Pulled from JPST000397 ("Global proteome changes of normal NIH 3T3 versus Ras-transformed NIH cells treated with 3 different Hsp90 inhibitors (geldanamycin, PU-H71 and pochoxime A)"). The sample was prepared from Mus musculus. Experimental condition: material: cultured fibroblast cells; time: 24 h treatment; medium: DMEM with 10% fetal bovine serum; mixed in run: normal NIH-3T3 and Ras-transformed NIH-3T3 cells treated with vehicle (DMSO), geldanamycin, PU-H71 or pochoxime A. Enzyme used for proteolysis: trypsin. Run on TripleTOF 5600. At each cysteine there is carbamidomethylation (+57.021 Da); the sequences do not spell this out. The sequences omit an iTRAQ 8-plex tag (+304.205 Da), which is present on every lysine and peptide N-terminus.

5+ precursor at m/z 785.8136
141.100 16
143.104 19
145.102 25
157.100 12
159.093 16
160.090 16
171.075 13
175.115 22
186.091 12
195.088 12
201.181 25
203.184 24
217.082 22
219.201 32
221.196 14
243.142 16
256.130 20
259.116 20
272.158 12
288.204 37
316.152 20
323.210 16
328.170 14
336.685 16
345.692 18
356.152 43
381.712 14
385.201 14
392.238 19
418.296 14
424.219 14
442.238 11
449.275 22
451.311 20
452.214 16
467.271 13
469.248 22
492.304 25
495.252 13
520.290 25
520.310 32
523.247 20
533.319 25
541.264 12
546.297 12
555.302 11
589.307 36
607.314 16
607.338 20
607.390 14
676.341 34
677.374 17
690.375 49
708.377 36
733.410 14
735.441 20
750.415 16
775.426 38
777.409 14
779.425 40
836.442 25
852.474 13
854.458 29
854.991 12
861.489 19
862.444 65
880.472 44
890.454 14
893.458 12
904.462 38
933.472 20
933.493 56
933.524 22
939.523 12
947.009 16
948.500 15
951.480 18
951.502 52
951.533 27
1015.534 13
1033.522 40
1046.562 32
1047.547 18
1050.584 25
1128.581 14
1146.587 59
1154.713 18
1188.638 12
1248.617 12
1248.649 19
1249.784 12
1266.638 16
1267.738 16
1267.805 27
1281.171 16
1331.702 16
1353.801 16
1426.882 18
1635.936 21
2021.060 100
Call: SGASTATAVTDVPSGNLAGAGEAGKLEEVMQELR - almost certain, 99%
Modifications: only the fixed ones
Mass error: -1.1 ppm
Cleavages seen: 20 of 33
From protein: Coronin-1B (Coro1b, Q9WUM3)
Position in protein: 423-456
Species: Mus musculus
Neutral mass: 3924.032 Da
Residues the ladder does not order: T10-D11, V12-S14, G15-L17, G19-A20, G21-A23, G24-K25, L26-E27, M30-E32, L33-R34
Peak annotations: y16 at 2021.060, b7-H2O at 862.444, y9 at 1146.587, b8-H2O at 933.493, b8 at 951.502, b5-H2O at 690.375, b7 at 880.472, b6 at 779.425, y6 at 775.426, y7 at 904.462, y2 at 288.204, b5 at 708.377, y5 at 676.341, b3 at 520.310, y17++ at 1046.562, a3 at 492.304, b9 at 1050.584, int. TD at 217.082, b2 at 449.275, y11 at 1635.936, int. VTD at 316.152, b4 at 607.338, b1 at 392.238, b11-H2O at 1248.649, y14++ at 947.009, b11 at 1266.638, y9-H2O at 1128.581, a7 at 852.474, y20++ at 1188.638